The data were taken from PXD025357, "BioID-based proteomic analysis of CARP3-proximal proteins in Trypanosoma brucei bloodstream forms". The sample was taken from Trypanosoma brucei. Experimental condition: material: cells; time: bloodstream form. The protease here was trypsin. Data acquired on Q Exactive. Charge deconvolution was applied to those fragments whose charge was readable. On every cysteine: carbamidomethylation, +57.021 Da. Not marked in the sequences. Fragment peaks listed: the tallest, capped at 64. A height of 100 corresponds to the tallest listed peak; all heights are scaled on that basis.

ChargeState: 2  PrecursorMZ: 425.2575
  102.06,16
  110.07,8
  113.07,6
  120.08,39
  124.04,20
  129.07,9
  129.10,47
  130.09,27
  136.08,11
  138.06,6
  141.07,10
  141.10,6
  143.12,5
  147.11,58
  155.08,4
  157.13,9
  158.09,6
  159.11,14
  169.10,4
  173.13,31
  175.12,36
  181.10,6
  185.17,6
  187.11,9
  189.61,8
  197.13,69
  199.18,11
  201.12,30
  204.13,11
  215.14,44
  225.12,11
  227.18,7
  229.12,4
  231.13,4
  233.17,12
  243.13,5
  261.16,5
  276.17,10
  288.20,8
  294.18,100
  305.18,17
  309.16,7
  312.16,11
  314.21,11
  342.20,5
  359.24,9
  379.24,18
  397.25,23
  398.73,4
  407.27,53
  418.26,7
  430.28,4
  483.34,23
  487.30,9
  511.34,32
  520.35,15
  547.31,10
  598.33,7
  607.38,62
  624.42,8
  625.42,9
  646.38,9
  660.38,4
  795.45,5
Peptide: ELSLIFK - very high, 99%
Mods: none; Theoretical neutral mass: 848.5008 Da; Bond coverage: 5 of 6; Protein: Polyadenylate-binding protein (Tb09.211.0930, Q38E63); Protein's organism: Trypanosoma brucei; Order taken from the database: E1-L2
Marked peaks: 102.06 [a1] | 120.08 [imm(F)] | 129.10 [y1-H2O] | 130.09 [y1-NH3] | 147.11 [y1] | 173.13 [int(LS-CO)] | 199.18 [int(LI-CO)] | 201.12 [int(LS)] | 215.14 [a2] | 225.12 [b2-H2O] | 227.18 [int(LI)] | 233.17 [int(IF-CO)] | 243.13 [b2] | 261.16 [int(IF)] | 276.17 [y2-H2O] | 294.18 [y2] | 312.16 [b3-H2O] | 314.21 [int(LSL)] | 407.27 [y3] | 520.35 [y4] | 607.38 [y5]